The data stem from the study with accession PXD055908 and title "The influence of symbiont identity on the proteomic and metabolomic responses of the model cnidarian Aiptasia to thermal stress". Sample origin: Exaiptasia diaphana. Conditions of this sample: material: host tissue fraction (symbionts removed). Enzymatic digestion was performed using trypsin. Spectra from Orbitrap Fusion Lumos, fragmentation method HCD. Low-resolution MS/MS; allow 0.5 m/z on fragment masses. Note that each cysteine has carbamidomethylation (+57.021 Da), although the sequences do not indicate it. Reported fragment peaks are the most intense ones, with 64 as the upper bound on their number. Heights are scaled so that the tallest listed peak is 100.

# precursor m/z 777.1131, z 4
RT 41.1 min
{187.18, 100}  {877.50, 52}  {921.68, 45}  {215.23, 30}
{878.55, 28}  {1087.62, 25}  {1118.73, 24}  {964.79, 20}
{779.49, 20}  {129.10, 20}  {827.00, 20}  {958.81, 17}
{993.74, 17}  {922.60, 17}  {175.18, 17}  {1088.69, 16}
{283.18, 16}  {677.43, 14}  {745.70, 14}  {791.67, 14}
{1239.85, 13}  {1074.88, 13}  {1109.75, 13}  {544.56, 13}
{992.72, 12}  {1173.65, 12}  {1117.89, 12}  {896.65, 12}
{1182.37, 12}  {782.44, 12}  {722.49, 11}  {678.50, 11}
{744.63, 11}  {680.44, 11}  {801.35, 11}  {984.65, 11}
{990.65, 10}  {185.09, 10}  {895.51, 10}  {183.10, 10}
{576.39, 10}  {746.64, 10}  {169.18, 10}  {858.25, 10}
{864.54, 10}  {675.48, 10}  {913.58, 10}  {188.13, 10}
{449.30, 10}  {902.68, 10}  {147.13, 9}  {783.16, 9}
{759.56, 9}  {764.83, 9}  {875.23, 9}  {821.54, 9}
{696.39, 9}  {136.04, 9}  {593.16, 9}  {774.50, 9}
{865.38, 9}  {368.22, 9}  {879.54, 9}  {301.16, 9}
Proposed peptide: DVEGNLDQSYCEDHKNNPIVTTLCKR 99%
Chemical formula: C128H205N39O47S2; Precursor error: -1.9 ppm; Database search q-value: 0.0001; Protein match: ShKT domain-containing protein (A0A913WYN1); Residues: 68-93; Protein's organism: Exaiptasia diaphana; Neutral mass: 3104.423 Da
Annotation:
  136.04 immonium Y
  175.18 y1
  187.18 a2
  215.23 b2
  544.56 y9(2+)
  576.39 y4
  677.43 y5
  722.49 y12(2+)
  877.50 y7
  878.55 y7+i
  921.68 y23(3+)
  964.79 y24(3+)
  990.65 y8
  1074.88 y17(2+)
  1087.62 y9
  1088.69 y9+i
  1182.37 y19(2+)
  1239.85 y20(2+)